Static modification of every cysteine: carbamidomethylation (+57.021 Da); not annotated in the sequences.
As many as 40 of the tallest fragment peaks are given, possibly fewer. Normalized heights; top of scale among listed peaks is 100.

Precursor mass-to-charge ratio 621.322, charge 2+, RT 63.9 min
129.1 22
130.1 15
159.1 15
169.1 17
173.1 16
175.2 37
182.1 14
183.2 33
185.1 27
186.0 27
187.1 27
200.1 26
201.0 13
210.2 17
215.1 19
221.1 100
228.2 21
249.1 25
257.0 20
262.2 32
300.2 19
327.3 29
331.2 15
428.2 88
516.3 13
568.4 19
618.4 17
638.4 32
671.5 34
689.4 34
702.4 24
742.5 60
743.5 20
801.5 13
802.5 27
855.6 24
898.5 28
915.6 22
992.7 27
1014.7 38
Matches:
1. VDEPVGELLDR (very likely)
Calculated monoisotopic mass: 1240.6299 Da; Intensity explained: 12%; Bonds covered: 6 of 10; Source protein: Fatty acid synthase (MSMEI_4637, I7GCU8); Location: 904-914; Taxon: Mycolicibacterium smegmatis; Residues the ladder does not order: V1-D2, G6-E7, L8-D10
Annotation:
175.2  y1
215.1  b2
516.3  y4
702.4  y6
801.5  y7
898.5  y8

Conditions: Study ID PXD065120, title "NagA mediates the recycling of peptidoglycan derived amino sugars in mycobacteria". The sample analysed here came from Mycolicibacterium smegmatis. Sample conditions: material: whole cells; medium: Middlebrook 7H9; time: mid-exponential phase (OD600 0.8); genotype: nagA deletion mutant. The peptides result from digestion with trypsin. Spectrometer: Orbitrap Fusion. Fragment masses are of low resolution, good to about 0.5 m/z.